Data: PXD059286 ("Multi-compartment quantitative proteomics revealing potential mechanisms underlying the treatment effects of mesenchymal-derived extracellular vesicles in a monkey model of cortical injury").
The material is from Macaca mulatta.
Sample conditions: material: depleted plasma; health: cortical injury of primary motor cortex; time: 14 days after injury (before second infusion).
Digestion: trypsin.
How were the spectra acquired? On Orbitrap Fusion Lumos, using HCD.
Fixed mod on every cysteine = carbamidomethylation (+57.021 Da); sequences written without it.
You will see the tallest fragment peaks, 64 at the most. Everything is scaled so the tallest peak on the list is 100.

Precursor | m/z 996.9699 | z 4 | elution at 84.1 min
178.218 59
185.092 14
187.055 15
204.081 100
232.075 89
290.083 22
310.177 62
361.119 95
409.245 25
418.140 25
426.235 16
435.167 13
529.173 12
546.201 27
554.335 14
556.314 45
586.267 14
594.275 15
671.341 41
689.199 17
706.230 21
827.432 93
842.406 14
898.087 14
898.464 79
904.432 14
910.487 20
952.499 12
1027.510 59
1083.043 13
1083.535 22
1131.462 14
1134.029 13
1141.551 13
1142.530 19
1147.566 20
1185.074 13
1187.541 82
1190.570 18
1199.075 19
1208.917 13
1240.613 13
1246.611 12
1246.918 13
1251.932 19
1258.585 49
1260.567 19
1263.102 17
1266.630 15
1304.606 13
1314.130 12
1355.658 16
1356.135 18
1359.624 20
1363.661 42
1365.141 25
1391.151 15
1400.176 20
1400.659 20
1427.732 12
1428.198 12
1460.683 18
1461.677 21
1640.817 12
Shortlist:
1. CAEGQCPSLQKPSGQLRQEELQTTACEAGVDFVYK (prob. 99%)
PTMs: only the fixed ones; Elemental formula: C167H266N48O59S3; Neutral mass: 3983.850 Da; Residues the ladder does not order: C1-A2, P7-Q10, P12-E20, G29-V30, Y34-K35
Annotated peaks:
204.081,a2
361.119,b3
827.432,y7
232.075,b2
1187.541,y10
898.464,y8
310.177,y2
1027.510,y9
1258.585,y11
556.314,y4
1363.661,y24^2
671.341,y5
546.201,b5
418.140,b4
409.245,y3
290.083,CE internal
706.230,b6
1461.677,y13 isotope
1359.624,y12
1199.075,b21^2
1251.932,y33^3
1142.530,b20^2
1460.683,y13
1263.102,b22^2
689.199,b6-NH3
426.235,PSLQ internal
1391.151,b25-NH3^2
594.275,y10^2
554.335,PSLQK internal
1131.462,b10
842.406,b22^3
185.092,PS internal
1208.917,y32^3
1304.606,b23-H2O^2
529.173,b5-NH3